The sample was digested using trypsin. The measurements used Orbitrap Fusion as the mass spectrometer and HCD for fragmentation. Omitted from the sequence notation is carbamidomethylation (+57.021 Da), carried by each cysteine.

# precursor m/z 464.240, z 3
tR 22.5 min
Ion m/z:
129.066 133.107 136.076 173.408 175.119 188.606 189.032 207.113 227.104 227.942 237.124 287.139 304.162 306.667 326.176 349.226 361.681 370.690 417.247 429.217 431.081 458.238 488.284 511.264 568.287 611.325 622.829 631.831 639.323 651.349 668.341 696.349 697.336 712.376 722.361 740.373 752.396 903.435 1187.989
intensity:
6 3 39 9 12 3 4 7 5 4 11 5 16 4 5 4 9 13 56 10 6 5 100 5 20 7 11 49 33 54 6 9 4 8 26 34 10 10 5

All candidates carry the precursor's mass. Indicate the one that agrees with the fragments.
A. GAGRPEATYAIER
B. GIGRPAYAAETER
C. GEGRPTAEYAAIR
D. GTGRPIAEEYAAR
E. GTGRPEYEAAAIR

A; GAGRPEATYAIER. Compare the matched b and y ions: 14 for A, 2 for B, 1 for C, 1 for D and 1 for E.

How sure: very high
Peaks accounted for: 175.119 -> y_1+ | 304.162 -> y_2+ | 417.247 -> y_3+ | 488.284 -> y_4+ | 651.349 -> y_5+ | 326.176 -> y_5++ | 752.396 -> y_6+ | 631.831 -> y_11++ | 129.066 -> b_2+ | 568.287 -> b_6+ | 639.323 -> b_7+ | 740.373 -> b_8+ | 370.690 -> b_8++ | 903.435 -> b_9+ | 287.139 -> y_2-NH3+ | 622.829 -> y_11-H2O++ | 722.361 -> b_8-H2O+ | 361.681 -> b_8-H2O++ | 611.325 -> a_7+ | 712.376 -> a_8+ | 458.238 -> prec-H2O+++ | 227.104 -> int PE | 136.076 -> imm(Y)